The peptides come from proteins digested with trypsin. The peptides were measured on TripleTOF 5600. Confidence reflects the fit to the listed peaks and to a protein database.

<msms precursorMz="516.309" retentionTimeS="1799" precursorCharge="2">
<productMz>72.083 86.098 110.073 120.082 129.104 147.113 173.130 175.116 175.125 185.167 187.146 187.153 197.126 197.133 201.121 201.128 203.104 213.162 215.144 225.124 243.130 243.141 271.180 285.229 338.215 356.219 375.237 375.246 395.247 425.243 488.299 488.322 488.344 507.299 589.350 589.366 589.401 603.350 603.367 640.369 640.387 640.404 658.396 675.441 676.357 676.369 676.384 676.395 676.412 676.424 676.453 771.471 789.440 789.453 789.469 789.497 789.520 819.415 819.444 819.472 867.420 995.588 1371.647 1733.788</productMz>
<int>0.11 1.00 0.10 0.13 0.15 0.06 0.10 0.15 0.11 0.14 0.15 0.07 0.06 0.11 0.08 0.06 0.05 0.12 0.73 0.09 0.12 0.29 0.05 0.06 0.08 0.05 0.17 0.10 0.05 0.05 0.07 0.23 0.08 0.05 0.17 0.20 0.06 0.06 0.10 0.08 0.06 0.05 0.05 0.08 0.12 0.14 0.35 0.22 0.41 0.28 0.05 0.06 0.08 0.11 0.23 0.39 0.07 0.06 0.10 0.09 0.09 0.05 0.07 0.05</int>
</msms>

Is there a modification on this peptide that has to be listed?
No modification to report.

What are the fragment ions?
{"175.116": "y1 +R", "375.237": "y3 +SI", "488.322": "y4 +L", "589.366": "y5 +T", "676.395": "y6 +S", "789.469": "y7 +L", "395.247": "y7^2", "243.130": "b2 +EL", "356.219": "b3 +L", "271.180": "y2-NH3", "658.396": "y6-H2O", "771.471": "y7-H2O", "225.124": "b2-H2O", "425.243": "b4-H2O", "507.299": "parent-H2O^2", "86.098": "imm L/I"}

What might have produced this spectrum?
1. ELLSTLSIR	0.99

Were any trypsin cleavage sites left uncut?
It has none.

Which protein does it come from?
ABC transporter, ATP-binding protein (Cluster 2, ribose/xylose/arabinose/galactose) (SGL43_02052, A0ABN8UZG5), residues 128 to 136 (not unique: other genes encoding it, 1).

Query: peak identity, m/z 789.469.
Ion: y7. m/z: 789.469. Corresponds to the last 7 residues (LSTLSIR), charge 1+.

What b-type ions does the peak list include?
b2 and b3.